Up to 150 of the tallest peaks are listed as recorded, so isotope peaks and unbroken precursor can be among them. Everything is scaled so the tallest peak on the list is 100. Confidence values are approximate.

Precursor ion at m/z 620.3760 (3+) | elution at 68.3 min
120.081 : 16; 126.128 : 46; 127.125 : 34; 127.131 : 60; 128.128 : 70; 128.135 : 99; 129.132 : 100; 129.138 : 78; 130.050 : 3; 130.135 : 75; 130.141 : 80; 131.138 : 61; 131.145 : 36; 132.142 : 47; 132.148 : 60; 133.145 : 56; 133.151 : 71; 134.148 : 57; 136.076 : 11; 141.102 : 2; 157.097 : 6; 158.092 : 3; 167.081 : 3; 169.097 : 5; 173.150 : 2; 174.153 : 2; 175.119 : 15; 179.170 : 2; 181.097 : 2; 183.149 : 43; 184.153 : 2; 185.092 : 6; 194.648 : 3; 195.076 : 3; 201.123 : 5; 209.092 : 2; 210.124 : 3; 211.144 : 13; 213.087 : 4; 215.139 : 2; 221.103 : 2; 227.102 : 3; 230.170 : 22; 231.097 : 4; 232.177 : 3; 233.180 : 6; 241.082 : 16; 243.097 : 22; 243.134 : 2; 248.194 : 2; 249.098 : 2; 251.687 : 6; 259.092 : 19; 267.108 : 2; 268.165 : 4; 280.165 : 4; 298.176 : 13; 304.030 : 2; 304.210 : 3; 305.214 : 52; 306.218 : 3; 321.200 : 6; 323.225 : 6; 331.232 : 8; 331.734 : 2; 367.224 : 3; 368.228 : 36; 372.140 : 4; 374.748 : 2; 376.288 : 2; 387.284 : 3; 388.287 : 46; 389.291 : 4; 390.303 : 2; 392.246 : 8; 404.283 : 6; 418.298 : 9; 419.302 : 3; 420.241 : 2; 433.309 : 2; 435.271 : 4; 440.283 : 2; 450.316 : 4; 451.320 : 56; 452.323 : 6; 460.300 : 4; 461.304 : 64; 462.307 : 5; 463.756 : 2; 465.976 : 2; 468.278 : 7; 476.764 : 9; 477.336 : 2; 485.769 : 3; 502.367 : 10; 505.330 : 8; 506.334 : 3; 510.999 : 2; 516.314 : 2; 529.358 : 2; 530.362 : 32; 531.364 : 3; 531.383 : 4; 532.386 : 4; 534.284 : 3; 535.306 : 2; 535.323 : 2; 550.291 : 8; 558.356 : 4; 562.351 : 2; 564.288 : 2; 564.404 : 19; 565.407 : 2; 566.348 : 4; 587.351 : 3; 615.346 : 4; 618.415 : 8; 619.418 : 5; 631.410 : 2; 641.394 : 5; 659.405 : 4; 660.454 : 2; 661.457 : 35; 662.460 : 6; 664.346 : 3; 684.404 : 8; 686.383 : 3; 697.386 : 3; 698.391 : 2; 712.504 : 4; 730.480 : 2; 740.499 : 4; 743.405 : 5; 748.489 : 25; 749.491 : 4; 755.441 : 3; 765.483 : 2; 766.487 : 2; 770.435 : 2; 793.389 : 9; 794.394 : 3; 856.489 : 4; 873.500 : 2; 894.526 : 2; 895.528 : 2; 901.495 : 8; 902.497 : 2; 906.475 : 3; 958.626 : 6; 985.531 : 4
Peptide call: (ac)-AEEPK(tmtpro)PISPLK(tmtpro) (very high, 99%)
Molecular formula: C73[13C]14H145N15[15N]4O24; Calculated mass: 1858.1061 Da; Mass error: +0.0 ppm; Matched intensity: 66%; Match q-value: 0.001; Precursor neutral mass: 1858.106 Da
Annotated peaks: tag reporter = 129.132; tag reporter = 128.135; tag reporter = 130.141; tag reporter = 129.138; tag reporter = 130.135; tag reporter = 133.151; tag reporter = 128.128; tag reporter = 131.138; tag reporter = 127.131; tag reporter = 132.148; tag reporter = 134.148; y1+ = 451.320; tag reporter = 133.145; tag ion = 305.214; tag reporter = 132.142; tag reporter = 126.128; tag reporter = 131.145; y3+ = 661.457; tag reporter = 127.125; y4+ = 748.489; b2+ = 243.097; y2+ = 564.404; internal-PIS = 298.176; y3++ = 331.232; b5+ = 901.495; y6+ = 958.626; y1+ isotope = 452.323; y3+ isotope = 662.460; internal-EPK(tmtpro)-H2O = 641.394; b3+ = 372.140; y4+ isotope = 749.491; internal-EPK(tmtpro) = 659.405; internal-PIS-H2O = 280.165; internal-PK(tmtpro)PI = 740.499; tag ion isotope = 306.218; a5+ = 873.500; y4++ = 374.748; y1-H2O+ = 433.309; y4-H2O+ = 730.480; b5+ isotope = 902.497; y3++ isotope = 331.734; y2+ isotope = 565.407
Probably co-isolated: (tmtpro)-SIIFEEHMDK(tmtpro), charge 3, m/z 619.67; its peaks: b2+ = 505.330; y2+ = 566.348; b3+ = 618.415; y3+ = 697.386; b4+ = 765.483; b5+ = 894.526

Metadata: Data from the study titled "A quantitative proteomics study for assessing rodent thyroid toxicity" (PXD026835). organism=Rattus norvegicus. The sample was digested using trypsin. Spectra from Q Exactive HF, fragmentation method HCD.